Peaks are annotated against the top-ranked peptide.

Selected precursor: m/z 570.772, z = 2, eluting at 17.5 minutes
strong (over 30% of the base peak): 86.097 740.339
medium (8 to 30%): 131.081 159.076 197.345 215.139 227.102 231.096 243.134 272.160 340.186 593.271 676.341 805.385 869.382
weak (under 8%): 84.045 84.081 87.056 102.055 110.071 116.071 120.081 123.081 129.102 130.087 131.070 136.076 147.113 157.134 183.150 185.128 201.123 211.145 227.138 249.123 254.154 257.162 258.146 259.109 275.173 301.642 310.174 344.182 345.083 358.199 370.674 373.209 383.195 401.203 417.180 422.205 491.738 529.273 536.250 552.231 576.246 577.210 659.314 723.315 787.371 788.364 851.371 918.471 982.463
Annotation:
| m/z | ion |
|---|---|
| 147.113 | y1 +K |
| 275.173 | y2 +Q |
| 422.205 | y3 +M[+15.9949] |
| 536.250 | y4 +N |
| 593.271 | y5 +G |
| 740.339 | y6 +F |
| 370.674 | y6²⁺ |
| 869.382 | y7 +E |
| 982.463 | y8 +I |
| 491.738 | y8²⁺ |
| 159.076 | b2 +SA |
| 272.160 | b3 +I |
| 401.203 | b4 +E |
| 129.102 | y1-H2O |
| 130.087 | y1-NH3 |
| 257.162 | y2-H2O |
| 258.146 | y2-NH3 |
| 529.273 | y5-CH4SO |
| 576.246 | y5-NH3 |
| 676.341 | y6-CH4SO |
| 723.315 | y6-NH3 |
| 805.385 | y7-CH4SO |
| 851.371 | y7-H2O |
| 918.471 | y8-CH4SO |
| 383.195 | b4-H2O |
| 131.081 | a2 |
| 373.209 | a4 |
| 157.134 | internal AI-CO |
| 185.128 | internal AI |
| 215.139 | internal IE-CO |
| 243.134 | internal IE |
| 84.045 | imm E-H2O |
| 84.081 | imm K-NH3 |
| 86.097 | imm L/I |
| 87.056 | imm N |
| 102.055 | imm E |
| 120.081 | imm F |
Ranked matches:
#1 SAIEFGNM[+15.9949]QK, probability 0.99
Modified residues: oxidation on M8
Monoisotopic mass: 1139.5281 Da
Share of listed intensity explained: 80%
Bond coverage: 8 of 9
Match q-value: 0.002
Protein match: Mucin-2 (Muc2, Q80Z19)
Taxon: Mus musculus
Peptide ends: one end was not made by the enzyme
Order not shown by the fragments: S1-A2

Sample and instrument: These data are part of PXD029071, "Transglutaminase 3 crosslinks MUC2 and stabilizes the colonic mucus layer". The analysed material came from Mus musculus. Sample details: strain: C57BL/6N; material: colonic mucus, MUC2 gel band; genotype: wild type. The peptides come from proteins digested with trypsin. Spectra were recorded on Q Exactive HF using HCD fragmentation.